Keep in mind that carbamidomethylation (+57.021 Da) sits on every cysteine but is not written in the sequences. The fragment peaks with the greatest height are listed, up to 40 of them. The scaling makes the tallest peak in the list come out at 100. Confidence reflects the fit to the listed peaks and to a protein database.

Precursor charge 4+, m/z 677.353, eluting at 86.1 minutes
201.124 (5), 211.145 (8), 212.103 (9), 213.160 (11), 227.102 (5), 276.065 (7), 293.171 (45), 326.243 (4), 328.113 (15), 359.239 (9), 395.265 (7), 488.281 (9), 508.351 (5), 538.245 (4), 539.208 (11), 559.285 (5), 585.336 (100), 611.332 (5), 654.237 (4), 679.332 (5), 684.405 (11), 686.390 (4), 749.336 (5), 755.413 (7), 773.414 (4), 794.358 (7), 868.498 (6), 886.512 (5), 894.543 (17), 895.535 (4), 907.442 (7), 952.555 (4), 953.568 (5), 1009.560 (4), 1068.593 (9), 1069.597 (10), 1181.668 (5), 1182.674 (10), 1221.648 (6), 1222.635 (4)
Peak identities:
- int. LS, 201.12
- int. PL, 211.15
- int. PN, 212.10
- b2, 213.16
- int. PE, 227.10
- int. CD, 276.07
- y5^2+, 293.17
- b3, 326.24
- int. PDD, 328.11
- y3, 359.24
- b4-H2O, 395.27
- y4, 488.28
- b5-H2O, 508.35
- int. PNPDD, 539.21
- y5, 585.34
- y11^2+, 611.33
- y6, 684.41
- b6, 686.39
- b7-H2O, 755.41
- b7, 773.41
- b8-H2O, 868.50
- b8, 886.51
- y8, 894.54
- y9, 1009.56
- y11, 1221.65
Proposed sequence: VLLSICSLLCDPNPDDPLVPEIAR
Certainty: 0.99
Monoisotopic mass: 2705.3768 Da
Intensity explained: 79%
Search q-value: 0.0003
Protein: E2 ubiquitin-conjugating enzyme (PSYICH_LOCUS1050, A0A9P0G1Z5)
Position in protein: 178-201
Protein's organism: Psylliodes chrysocephalus
Neutral mass: 2705.383 Da
Stretches of unproven order: V1-L2, S4-C6, L9-N13, P14-D15, P17-L18, I22-R24

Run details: The sample was obtained from Psylliodes chrysocephalus. Enzyme used for proteolysis: trypsin. Data were collected with HCD fragmentation on Q Exactive.